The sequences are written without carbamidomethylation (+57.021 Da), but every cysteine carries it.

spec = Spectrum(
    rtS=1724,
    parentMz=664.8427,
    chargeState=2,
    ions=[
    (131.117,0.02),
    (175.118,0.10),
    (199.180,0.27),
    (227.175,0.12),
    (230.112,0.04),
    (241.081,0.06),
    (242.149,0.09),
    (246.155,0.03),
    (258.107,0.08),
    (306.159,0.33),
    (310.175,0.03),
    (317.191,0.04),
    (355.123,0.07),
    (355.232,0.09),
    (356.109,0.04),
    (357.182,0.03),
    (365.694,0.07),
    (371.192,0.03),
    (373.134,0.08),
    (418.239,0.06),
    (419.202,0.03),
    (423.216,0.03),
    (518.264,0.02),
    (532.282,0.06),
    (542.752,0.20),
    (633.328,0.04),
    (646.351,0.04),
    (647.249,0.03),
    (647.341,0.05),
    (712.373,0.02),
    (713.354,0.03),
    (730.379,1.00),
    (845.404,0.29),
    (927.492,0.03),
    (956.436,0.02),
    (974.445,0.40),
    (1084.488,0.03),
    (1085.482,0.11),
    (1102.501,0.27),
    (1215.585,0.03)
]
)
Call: ILQEDPTNTAAR 0.99
Calculated monoisotopic mass: 1327.6732 Da
Error: -1.8 ppm
Intensity explained: 84%
Backbone bonds with an ion: 11 of 11
Protein match: ER membrane protein complex subunit 2 (EMC2, Q15006)
Position in protein: 113-124
Precursor neutral mass: 1327.671 Da
Stretches of unproven order: none
Matched peaks: 730.379 (y7); 974.445 (y9); 845.404 (y8); 1102.501 (y10); 199.180 (a2); 542.752 (y10-18^2); 227.175 (b2); 1085.482 (y10-17); 175.118 (y1); 242.149 (int LQ); 355.232 (b3); 373.134 (int QED); 258.107 (int QE); 365.694 (y7^2); 355.123 (int QED-18); 418.239 (y4); 532.282 (y5); 633.328 (y6); 317.191 (y3); 230.112 (int QE-28); 371.192 (int LQE); 1084.488 (y10-18); 1215.585 (y11); 357.182 (y7-17^2); 713.354 (y7-17); 246.155 (y2); 712.373 (y7-18); 956.436 (y9-18)

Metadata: This sample is of Homo sapiens origin. Recorded for this sample: material: retinal pigment epithelium, organelle-enriched fraction; clinical group: early AMD (Minnesota Grading System stage 2). Peptides were generated by digestion with trypsin. Instrument: Orbitrap Fusion Lumos.